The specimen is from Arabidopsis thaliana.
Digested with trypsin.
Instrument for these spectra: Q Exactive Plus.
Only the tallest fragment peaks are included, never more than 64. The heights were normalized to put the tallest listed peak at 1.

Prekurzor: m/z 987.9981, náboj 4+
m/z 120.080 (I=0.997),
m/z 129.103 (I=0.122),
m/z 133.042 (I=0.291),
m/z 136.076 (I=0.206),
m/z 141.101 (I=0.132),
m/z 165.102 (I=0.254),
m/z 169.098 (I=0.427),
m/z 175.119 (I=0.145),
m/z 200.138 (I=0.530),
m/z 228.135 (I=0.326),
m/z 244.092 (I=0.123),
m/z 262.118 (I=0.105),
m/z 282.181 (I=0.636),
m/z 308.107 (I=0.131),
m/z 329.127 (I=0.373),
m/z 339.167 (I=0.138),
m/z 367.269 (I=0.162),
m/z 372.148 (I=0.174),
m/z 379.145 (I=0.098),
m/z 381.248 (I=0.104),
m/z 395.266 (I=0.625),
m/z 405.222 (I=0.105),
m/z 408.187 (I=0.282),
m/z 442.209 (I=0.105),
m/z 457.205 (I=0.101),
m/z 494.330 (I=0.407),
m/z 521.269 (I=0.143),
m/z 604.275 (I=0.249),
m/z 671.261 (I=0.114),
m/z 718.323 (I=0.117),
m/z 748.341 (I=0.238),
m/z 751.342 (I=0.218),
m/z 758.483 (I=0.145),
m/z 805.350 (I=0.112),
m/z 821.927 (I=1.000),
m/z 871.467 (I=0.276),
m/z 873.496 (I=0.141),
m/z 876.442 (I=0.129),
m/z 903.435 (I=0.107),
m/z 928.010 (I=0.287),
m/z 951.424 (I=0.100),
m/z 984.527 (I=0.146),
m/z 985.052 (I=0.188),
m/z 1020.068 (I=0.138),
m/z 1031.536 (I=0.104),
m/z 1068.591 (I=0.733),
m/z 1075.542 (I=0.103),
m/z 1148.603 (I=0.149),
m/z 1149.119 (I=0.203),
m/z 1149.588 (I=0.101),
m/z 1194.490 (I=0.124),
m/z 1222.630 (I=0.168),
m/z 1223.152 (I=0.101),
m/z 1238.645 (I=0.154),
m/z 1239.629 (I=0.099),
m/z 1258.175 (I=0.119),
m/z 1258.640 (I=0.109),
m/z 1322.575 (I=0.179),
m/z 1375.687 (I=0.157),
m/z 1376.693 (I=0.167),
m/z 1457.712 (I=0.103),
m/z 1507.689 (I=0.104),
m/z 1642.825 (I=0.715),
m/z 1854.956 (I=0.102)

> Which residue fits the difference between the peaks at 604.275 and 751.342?
The separation is 147.067, consistent with phenylalanine (F) at residue mass 147.068.

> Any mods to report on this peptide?
Yes, as follows: carbamidomethylation on C15.

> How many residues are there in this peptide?
Number of residues: 34.

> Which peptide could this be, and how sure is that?
NIDNFFAENEQLAFC(+57.02)PAIIVPGIHYSDDKLLQTR
Chance of being right: 99%
Alternative assignments: nothing close

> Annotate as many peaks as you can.
ion	m/z
immonium F	120.080
immonium C(cam)	133.042
immonium Y	136.076
int. PA-CO	141.101
int. PA	169.098
y1	175.119
a2	200.138
b2	228.135
int. EN	244.092
int. NF	262.118
int. PAI	282.181
int. FC(+57.02)	308.107
int. C(+57.02)PA	329.127
int. AFC(+57.02)	379.145
int. PAII	395.266
int. PGIH	405.222
int. C(+57.02)PAI	442.209
b4	457.205
b5	604.275
b6	751.342
y6	758.483
b7-NH3	805.350
y14^2	821.927
y15^2	871.467
y16^2	928.010
b8	951.424
y18^2	1020.068
y19^2	1068.591
y20^2	1148.603
b10	1194.490
y10	1238.645
b11	1322.575
y11	1375.687
y11 isotope	1376.693
y14	1642.825

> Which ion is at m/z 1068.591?
The m/z 1068.591 peak is y19^2, meaning the last 19 residues (PAIIVPGIHYSDDKLLQTR), charge 2+.

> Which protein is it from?
Catalase-2 (CAT2, P25819), residues 311 to 344; it is shared, with other genes numbering 3.

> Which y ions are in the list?
y1, y6, y10, y11, y14, y15, y16, y18, y19 and y20.

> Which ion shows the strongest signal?
Peak m/z 821.927 -> y14^2: the last 14 residues (PGIHYSDDKLLQTR), charge 2+.